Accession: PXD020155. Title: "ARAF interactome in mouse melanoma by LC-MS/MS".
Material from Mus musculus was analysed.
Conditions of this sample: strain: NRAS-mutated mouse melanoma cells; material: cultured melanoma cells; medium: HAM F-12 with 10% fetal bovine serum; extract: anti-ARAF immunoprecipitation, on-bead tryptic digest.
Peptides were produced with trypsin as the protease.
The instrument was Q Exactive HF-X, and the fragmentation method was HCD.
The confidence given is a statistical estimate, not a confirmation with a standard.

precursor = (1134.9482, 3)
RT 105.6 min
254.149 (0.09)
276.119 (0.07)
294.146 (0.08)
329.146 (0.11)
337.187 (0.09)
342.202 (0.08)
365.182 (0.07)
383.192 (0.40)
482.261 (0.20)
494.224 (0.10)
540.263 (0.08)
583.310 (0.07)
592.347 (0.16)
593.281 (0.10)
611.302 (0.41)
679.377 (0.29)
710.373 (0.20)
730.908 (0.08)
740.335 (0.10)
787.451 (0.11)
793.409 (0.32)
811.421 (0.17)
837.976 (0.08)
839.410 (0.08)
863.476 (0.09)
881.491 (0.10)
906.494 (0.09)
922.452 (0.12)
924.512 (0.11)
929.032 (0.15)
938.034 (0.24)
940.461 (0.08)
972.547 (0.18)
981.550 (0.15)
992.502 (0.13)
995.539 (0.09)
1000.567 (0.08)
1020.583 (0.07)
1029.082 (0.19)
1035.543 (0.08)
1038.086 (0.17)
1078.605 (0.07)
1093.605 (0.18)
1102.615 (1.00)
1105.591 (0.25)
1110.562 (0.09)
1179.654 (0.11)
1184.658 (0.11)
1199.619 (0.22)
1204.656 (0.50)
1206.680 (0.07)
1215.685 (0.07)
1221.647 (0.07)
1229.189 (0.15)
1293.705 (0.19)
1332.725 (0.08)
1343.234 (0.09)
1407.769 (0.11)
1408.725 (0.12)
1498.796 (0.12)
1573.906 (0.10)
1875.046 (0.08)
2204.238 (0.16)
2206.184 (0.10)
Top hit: LIDLHSPSEIVKQITSISIEPGVEVEVTIADA, probability 0.99
Modifications: none; Chemical formula: C151H252N36O52; Mass error: +1.4 ppm; Intensity explained: 68%; Bonds covered: 21 of 31; Species: Mus musculus; Neutral mass: 3401.823 Da; Stretches of unproven order: L1-D3, L4-H5, P7-S8, K12-Q13, P21-G22, V27-I29, A30-A32
Assigned peaks:
internal PGV	254.149
y3	276.119
b3	342.202
internal EPGV	383.192
internal PGVEV	482.261
b5	592.347
internal PGVEVE	611.302
b6	679.377
b13²⁺	730.908
b14²⁺	787.451
b15²⁺	837.976
b8	863.476
b16²⁺	881.491
b17-H2O²⁺	929.032
b17²⁺	938.034
b18-H2O²⁺	972.547
b18²⁺	981.550
b9	992.502
b19-H2O²⁺	1029.082
b19²⁺	1038.086
b20-H2O²⁺	1093.605
b20²⁺	1102.615
b10	1105.591
b22²⁺	1179.654
y12	1199.619
b11	1204.656
b23²⁺	1229.189
b24²⁺	1293.705
b25²⁺	1343.234
b26²⁺	1407.769
b28-H2O²⁺	1498.796
b14	1573.906
b17	1875.046
b20	2204.238